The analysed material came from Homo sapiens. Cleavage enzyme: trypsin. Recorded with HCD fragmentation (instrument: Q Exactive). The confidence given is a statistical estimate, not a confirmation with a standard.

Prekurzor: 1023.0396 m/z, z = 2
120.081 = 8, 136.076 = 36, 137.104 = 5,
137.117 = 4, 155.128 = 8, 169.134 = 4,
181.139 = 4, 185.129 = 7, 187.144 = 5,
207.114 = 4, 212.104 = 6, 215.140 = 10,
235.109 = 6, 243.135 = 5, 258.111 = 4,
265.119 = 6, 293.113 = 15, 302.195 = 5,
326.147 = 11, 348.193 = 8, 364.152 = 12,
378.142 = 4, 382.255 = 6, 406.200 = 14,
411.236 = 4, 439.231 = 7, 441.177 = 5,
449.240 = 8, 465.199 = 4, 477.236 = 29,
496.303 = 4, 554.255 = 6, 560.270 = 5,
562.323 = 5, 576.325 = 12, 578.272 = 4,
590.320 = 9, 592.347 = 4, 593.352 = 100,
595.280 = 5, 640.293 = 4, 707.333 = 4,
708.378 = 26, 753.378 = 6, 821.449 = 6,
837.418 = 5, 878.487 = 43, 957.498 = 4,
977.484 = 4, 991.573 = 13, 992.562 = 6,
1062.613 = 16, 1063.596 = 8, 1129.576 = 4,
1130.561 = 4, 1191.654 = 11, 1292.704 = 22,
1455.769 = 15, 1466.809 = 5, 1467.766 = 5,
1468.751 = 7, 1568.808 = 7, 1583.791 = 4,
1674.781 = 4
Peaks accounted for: 136.076 is immonium Y, 137.117 is y1-H2O, 155.128 is y1, 185.129 is b2, 207.114 is internal AY-CO, 212.104 is internal PN, 215.140 is internal EL-CO, 235.109 is internal AY, 243.135 is internal EL, 265.119 is internal YT, 293.113 is internal YE, 326.147 is internal PNN, 348.193 is b3, 364.152 is internal AYE, 382.255 is y3, 406.200 is internal YEL, 439.231 is internal PNNI, 441.177 is internal DPNN, 449.240 is a4, 465.199 is internal YTEA, 477.236 is b4, 496.303 is y4, 562.323 is a5, 576.325 is y5-NH3, 590.320 is b5, 593.352 is y5, 708.378 is y6, 753.378 is b6, 878.487 is y8, 957.498 is y17-H2O^2, 991.573 is y9, 1062.613 is y10, 1191.654 is y11, 1292.704 is y12, 1455.769 is y13
Candidates, best first:
1. LAYELYTEALGIDPNNIK[Label:13C(6)15N(2)] (prob. 0.99)
Mods: a heavy SILAC label on K18 | Formula: C87[13C]6H145N19[15N]2O30 | Backbone bonds with an ion: 14 of 17 | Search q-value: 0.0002 | From protein: DnaJ homolog subfamily C member 7 (DNAJC7, Q99615) | Position in protein: 274-291 | Taxon: Homo sapiens | Residues the ladder does not order: L1-A2, G11-I12, N16-I17